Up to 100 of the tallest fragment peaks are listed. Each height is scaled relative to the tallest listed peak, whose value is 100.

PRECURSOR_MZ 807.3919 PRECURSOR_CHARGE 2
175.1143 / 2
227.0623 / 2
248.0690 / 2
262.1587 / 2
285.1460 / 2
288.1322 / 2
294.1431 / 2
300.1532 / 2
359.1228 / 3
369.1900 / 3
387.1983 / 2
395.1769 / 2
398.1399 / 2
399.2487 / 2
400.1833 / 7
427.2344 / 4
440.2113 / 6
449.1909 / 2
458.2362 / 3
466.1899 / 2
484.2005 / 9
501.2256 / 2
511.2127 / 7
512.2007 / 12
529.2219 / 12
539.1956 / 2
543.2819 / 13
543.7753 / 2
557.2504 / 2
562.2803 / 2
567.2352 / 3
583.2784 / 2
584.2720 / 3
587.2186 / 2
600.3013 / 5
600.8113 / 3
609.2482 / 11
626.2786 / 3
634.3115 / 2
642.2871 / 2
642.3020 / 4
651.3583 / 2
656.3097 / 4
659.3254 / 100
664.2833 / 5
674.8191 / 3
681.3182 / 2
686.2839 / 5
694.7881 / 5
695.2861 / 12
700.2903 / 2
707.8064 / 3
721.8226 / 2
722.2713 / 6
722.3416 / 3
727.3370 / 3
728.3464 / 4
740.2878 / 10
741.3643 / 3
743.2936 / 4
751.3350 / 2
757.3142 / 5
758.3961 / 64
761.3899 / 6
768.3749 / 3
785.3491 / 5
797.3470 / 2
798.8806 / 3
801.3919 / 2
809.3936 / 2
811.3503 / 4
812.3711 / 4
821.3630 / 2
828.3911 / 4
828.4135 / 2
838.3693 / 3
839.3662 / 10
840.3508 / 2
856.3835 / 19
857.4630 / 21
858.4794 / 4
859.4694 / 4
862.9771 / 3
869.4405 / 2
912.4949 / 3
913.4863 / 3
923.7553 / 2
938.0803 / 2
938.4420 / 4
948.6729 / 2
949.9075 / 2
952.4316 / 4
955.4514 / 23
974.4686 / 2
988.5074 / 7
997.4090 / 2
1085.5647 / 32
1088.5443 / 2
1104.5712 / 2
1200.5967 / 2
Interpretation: GIEDNPMVVPLC[+57.0215]NR (confidence 99%)
Chemical formula: C67H112N20O22S2 | Precursor mass error: -0.6 ppm | Explained intensity: 64% | Bonds covered: 10 of 13 | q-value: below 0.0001 | Taxon: Homo sapiens | Precursor neutral mass: 1612.769 Da | Residues the ladder does not order: G1-I2, C12-R14
Peak assignments: {"449.1909": "y3 +C[+57.0215]NR", "562.2803": "y4 +L", "659.3254": "y5 +P", "758.3961": "y6 +V", "857.4630": "y7 +V", "988.5074": "y8 +M", "1085.5647": "y9 +P", "543.2819": "y9++", "600.3013": "y10++ +N", "722.3416": "y12++ +ED", "300.1532": "b3 +GIE", "529.2219": "b5 +DN", "626.2786": "b6 +P", "757.3142": "b7 +M", "856.3835": "b8 +V", "955.4514": "b9 +V", "642.3020": "y5-NH3", "741.3643": "y6-NH3", "511.2127": "b5-H2O", "512.2007": "b5-NH3", "609.2482": "b6-NH3", "740.2878": "b7-NH3", "838.3693": "b8-H2O", "839.3662": "b8-NH3", "501.2256": "a5", "828.3911": "a8", "798.8806": "parent-NH3++", "427.2344": "internal-PMVV"}

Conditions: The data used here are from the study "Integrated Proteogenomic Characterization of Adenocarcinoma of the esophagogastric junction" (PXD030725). The sample under study is from Homo sapiens. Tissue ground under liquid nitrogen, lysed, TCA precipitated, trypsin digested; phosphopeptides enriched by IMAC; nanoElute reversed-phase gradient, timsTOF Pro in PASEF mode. The protein sample was treated with trypsin for digestion.